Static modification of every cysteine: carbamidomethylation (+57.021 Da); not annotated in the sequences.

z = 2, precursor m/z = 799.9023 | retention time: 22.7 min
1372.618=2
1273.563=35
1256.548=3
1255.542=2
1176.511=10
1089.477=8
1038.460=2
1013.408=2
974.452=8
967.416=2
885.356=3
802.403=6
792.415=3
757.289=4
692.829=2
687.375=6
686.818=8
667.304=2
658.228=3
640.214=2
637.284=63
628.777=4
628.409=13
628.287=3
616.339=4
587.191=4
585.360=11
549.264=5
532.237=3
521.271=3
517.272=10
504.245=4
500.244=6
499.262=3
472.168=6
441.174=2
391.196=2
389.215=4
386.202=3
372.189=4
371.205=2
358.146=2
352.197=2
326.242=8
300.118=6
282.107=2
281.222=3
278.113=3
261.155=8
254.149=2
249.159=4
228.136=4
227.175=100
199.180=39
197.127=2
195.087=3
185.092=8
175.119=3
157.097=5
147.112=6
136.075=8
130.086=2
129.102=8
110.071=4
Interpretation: LLVPSDGDDAVQQNK
Confidence in the match: near certain
Modifications: none
Monoisotopic mass: 1597.7948 Da
Mass error: -2.9 ppm
Intensity explained: 77%
Bond coverage: 12 of 14
Measured neutral mass: 1597.790 Da
Fragment matches:
129.102 y1-18
130.086 y1-17
147.112 y1
157.097 internal-PS-28
185.092 internal-PS
197.127 internal-VP
199.180 a2
227.175 b2
261.155 y2
282.107 internal-PSD-18
300.118 internal-PSD
326.242 b3
371.205 y3-18
372.189 y3-17
389.215 y3
472.168 internal-PSDGD
499.262 y4-18
500.244 y4-17
517.272 y4
587.191 internal-PSDGDD
616.339 y5
628.777 y12-17^2
637.284 y12^2
686.818 y13^2
687.375 y6
802.403 y7
974.452 y9
1089.477 y10
1176.511 y11
1255.542 y12-18
1273.563 y12
1372.618 y13

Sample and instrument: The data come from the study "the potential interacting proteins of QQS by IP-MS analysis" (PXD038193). The sample was obtained from Arabidopsis thaliana. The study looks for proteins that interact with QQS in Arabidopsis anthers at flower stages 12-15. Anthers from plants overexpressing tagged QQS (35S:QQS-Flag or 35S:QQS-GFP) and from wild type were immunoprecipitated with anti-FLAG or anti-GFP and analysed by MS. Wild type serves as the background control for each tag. The sample: material: anthers; time: flower stage 12-15; genotype: wild type; extract: anti-FLAG immunoprecipitation. Digestion was done with trypsin. Data were collected with HCD fragmentation on LTQ.